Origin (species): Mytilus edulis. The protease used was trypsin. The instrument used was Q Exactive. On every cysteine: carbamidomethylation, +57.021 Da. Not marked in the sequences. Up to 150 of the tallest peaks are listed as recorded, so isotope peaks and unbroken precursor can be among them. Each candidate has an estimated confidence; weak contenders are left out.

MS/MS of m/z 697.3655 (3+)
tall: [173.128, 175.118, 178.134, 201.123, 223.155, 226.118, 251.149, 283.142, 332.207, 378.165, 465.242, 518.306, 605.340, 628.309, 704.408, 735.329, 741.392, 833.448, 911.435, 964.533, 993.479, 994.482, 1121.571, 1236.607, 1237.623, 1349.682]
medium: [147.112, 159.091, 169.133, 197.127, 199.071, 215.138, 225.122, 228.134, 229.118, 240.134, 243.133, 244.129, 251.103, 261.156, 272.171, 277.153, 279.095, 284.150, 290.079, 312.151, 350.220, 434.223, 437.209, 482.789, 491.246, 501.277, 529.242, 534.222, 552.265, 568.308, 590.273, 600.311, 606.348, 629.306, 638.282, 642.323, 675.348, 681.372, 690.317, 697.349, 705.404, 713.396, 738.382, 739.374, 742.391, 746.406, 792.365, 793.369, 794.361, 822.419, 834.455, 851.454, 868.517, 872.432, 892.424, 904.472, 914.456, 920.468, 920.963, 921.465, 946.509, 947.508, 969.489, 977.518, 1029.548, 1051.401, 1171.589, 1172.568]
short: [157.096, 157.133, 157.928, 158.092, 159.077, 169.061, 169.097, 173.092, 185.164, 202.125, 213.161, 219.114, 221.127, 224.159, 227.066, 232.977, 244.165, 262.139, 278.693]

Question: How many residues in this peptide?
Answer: 17 residues in total.

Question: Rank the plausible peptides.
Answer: HIVDYLIDKCEVSPFVR, firm

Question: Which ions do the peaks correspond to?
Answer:
mz,ion
158.092,y1-NH3
175.118,y1
185.164,IV-CO internal
201.123,ID-CO internal
202.125,ID-CO internal iso1
213.161,IV internal
223.155,a2
224.159,a2 iso1
229.118,ID internal
244.129,DK internal
251.103,DY-CO internal
251.149,b2
277.153,YL internal
279.095,DY internal
290.079,CE internal
332.207,b3-H2O
350.220,b3
378.165,VDY internal
465.242,b4
491.246,IVDY internal
501.277,y4-NH3
518.306,y4
600.311,a5
605.340,y5
606.348,y5 iso1
628.309,b5
675.348,y11 2+
704.408,y6
713.396,a6
741.392,b6
742.391,b6 iso1
833.448,y7
834.455,y7 iso1
920.468,y15 2+
920.963,y15 2+ iso1
921.465,y15 2+ iso2
969.489,b8
993.479,y8
994.482,y8 iso1
1121.571,y9
1236.607,y10
1349.682,y11

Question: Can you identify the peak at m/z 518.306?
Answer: The peak at m/z 518.306 comes from y4, that is, the last 4 residues (PFVR), charge 1+.

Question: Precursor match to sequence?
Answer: Theoretical m/z = 697.3628, thus error = +3.8 ppm.